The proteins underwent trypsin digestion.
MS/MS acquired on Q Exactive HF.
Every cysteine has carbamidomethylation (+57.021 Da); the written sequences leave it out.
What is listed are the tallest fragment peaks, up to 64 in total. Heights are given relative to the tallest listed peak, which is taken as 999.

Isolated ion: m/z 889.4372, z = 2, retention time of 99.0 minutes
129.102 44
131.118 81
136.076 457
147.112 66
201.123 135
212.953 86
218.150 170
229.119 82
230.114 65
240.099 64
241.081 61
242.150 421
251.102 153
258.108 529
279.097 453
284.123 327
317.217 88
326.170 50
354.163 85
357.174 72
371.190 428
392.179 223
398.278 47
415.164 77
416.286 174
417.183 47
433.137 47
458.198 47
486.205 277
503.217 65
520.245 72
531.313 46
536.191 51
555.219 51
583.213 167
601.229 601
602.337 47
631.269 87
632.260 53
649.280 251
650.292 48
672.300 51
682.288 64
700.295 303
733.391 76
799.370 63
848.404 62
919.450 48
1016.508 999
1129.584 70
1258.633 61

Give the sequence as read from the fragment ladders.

The precursor appears at m/z 889.4372 with charge 2+; its neutral mass is 1776.860 Da.

y ions in order from the C-terminus, measured from water plus a proton (19.018):
y1 147.112: +128.094 = K
y2 218.150: +71.038 = A
y3 317.217: +99.067 = V
y4 416.286: +99.069 = V
y5 531.313: +115.027 = D
y7 733.391: +202.078 = a gap consistent with A + M, or D + S, or T + T
y8 848.404: +115.013 = D
y9 919.450: +71.046 = A
y10 1016.508: +97.058 = P
y11 1129.584: +113.076 = L/I
y12 1258.633: +129.049 = E
Mass difference, last y ion to MH+: 519.23 = a gap of unknown composition

From the N-terminus, the b series, with one proton (1.007) as its origin:
b2 279.097: +278.090 = a gap consistent with D + Y, or F + M, or M + M(+15.99)
b3 392.179: +113.082 = L/I
b4 520.245: +128.066 = Q
b5 649.280: +129.035 = E

Putting the steps together: <278.090>LQELPAD<202.078>DVVAK. This is not a full sequence. Leu and Ile weigh the same, so both are written L.

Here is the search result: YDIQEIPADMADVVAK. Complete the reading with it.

278.090 = YD (calculated 278.090)
202.078 = MA (calculated 202.078)
Peptide mass: 1776.860 Da (calculated).

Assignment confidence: 99%
Fragment assignments:
| m/z | ion |
|---|---|
| 147.112 | y1 |
| 218.150 | y2 |
| 317.217 | y3 |
| 416.286 | y4 |
| 531.313 | y5 |
| 733.391 | y7 |
| 848.404 | y8 |
| 919.450 | y9 |
| 1016.508 | y10 |
| 1129.584 | y11 |
| 1258.633 | y12 |
| 279.097 | b2 |
| 392.179 | b3 |
| 520.245 | b4 |
| 649.280 | b5 |
| 129.102 | y1-H2O |
| 201.123 | y2-NH3 |
| 398.278 | y4-H2O |
| 503.217 | b4-NH3 |
| 631.269 | b5-H2O |
| 632.260 | b5-NH3 |
| 251.102 | a2 |
| 229.119 | internal DI |
| 230.114 | internal QE-CO |
| 240.099 | internal QE-H2O |
| 242.150 | internal IQ |
| 258.108 | internal QE |
| 284.123 | internal PAD |
| 357.174 | internal DIQ |
| 371.190 | internal IQE |
| 415.164 | internal PADM |
| 433.137 | internal DMAD |
| 601.229 | internal PADMAD |
| 136.076 | imm Y |